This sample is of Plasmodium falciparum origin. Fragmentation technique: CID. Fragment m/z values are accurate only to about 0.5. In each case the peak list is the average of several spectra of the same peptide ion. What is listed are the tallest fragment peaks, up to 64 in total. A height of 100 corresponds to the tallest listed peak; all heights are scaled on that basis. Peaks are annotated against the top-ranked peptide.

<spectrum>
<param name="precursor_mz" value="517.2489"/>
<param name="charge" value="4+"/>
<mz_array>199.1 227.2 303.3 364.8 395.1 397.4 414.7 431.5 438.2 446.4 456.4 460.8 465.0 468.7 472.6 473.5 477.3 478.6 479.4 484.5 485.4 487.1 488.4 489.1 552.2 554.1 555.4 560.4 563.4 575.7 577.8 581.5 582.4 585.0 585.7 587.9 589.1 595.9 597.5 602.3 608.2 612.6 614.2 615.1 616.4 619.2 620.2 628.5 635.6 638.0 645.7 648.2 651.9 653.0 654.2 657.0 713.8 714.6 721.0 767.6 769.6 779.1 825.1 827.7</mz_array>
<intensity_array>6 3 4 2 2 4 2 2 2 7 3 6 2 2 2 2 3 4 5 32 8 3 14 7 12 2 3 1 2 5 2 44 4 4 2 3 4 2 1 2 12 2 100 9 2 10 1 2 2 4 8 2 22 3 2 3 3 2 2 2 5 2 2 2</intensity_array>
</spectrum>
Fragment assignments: y2 +KR (303.3) | y5 +DDD (648.2) | y13(3+) (552.2) | y15(3+) +SV (614.2) | y16(3+) +L (651.9) | b2 +IL (227.2) | y15-H3PO4(3+) (581.5) | y15-H2O(3+) (608.2) | y16-H3PO4(3+) (619.2) | b8-H3PO4(2+) (431.5) | a2 (199.1) | y11-H3PO4(2+) or y16-H2O(3+) (645.7)
Assignment: ILSVHKNS(+79.97)MTNLDDDKR, probability 70%; alternatively ILS(+79.97)VHKNSMTNLDDDKR, probability 20%; alternatively ILSVHKNSMT(+79.97)NLDDDKR, probability 5%
These differ only in where the modification sits.